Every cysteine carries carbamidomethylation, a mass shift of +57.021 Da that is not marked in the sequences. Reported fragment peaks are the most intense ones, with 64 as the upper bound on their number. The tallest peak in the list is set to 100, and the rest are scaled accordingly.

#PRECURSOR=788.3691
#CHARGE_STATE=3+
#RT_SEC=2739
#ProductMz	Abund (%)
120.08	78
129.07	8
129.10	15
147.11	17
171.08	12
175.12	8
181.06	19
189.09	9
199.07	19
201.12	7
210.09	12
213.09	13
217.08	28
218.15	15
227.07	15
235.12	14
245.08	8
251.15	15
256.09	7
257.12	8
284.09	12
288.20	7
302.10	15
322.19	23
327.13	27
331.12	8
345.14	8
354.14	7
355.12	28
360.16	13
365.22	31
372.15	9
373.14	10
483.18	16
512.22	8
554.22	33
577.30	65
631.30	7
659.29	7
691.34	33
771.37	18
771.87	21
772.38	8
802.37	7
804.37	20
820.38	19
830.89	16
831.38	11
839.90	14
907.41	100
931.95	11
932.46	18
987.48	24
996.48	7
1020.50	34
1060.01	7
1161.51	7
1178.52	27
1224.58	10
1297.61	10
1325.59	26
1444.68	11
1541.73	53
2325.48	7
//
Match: ES(fo)GAQAIHPGYGFLSENPDFAK
Match probability: 0.80
Lower-ranked matches: (fo)-ESGAQAIHPGYGFLSENPDFAK (0.10); something else (0.10)
Same sequence; the site is what is uncertain.
Protein: Biotin carboxylase (lpg1829, Q5ZUG9)
Position in protein: 95-116
Measured neutral mass: 2362.085 Da
Ion assignments, assuming the first:
y1 147.11
y2 218.15
y3 365.22
y5 577.30
y6 691.34
y7 820.38
y8 907.41
y9 1020.50
y11 1224.58
y13 1444.68
y14 1541.73
y14(2+) 771.37
y15(2+) 839.90
y20(2+) 1060.01
b2 245.08
b3 302.10
b4 373.14
y1-18 129.10
y2-17 201.12
y7-18 802.37
y15-18(2+) 830.89
y15-17(2+) 831.38
y18-17(2+) 987.48
b2-18 227.07
b3-18 284.09
b4-18 355.12
b5-18 483.18
b6-18 554.22
b8-18 804.37
b12-18 1178.52
b13-18 1325.59
a2 217.08
a4 345.14
internal-GA 129.07
internal-PD 213.09
internal-HP 235.12
internal-IH 251.15
internal-GAQ 257.12
internal-AIH 322.19
internal-NPD 327.13
internal-SEN 331.12
internal-PDF 360.16
internal-S(fo)GAQ 372.15
F immonium 120.08
y14(2+) 13C 771.87

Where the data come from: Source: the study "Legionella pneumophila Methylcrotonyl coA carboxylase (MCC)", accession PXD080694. Species in the dataset: Legionella pneumophila subsp. pneumophila and Legionella pneumophila subsp. pneumophila str. Philadelphia 1. Recorded for this sample: strain: Philadelphia 1 (ATCC 33152); extract: StrepXT affinity purification, SDS-PAGE gel band. Proteins were cut into peptides with trypsin. Instrument used: Orbitrap Exploris 240.